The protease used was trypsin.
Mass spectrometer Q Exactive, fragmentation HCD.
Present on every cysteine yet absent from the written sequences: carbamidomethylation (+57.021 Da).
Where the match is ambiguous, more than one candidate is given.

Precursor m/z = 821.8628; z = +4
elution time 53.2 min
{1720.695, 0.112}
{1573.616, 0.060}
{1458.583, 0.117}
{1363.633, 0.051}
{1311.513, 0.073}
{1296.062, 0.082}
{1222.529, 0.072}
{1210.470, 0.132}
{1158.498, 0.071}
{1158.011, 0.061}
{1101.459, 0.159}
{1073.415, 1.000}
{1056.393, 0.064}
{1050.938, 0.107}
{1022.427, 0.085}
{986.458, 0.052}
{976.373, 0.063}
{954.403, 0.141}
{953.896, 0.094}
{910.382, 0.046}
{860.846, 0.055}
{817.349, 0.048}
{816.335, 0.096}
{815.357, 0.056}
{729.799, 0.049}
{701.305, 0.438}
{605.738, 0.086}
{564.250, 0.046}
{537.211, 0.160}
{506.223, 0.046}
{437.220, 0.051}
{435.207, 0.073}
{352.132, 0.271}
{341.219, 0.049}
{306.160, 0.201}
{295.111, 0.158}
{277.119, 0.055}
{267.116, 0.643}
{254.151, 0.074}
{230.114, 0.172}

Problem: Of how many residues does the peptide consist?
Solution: A total of 27 residues.

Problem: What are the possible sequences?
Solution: YMGLTQFELTGHSVFDFTHPCDHEEMR (0.99)

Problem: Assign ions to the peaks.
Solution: {"230.11": "internal TQ", "267.12": "a2", "277.12": "internal FE", "295.11": "b2", "306.16": "y2", "352.13": "b3", "435.21": "y3", "506.22": "internal TQFE", "537.21": "y8^2", "564.25": "y4", "605.74": "y9^2", "701.31": "y5", "729.80": "y11^2", "815.36": "y20^3", "816.34": "y6", "817.35": "precursor-18^4", "860.85": "y13^2", "910.38": "y14^2", "953.90": "y15^2", "954.40": "y15^2 M+1", "976.37": "y7", "1022.43": "y16^2", "1050.94": "y17^2", "1056.39": "y8-17", "1073.42": "y8", "1101.46": "y18^2", "1158.01": "y19^2", "1210.47": "y9", "1222.53": "y20^2", "1296.06": "y21^2", "1311.51": "y10", "1458.58": "y11", "1573.62": "y12", "1720.70": "y13"}

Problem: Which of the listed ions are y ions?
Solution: y2, y3, y4, y5, y6, y7, y8, y9, y10, y11, y12, y13, y14, y15, y16, y17, y18, y19, y20 and y21.

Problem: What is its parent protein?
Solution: Hypoxia-inducible factor 1-alpha (HIF1A, Q16665), residues 119 to 145.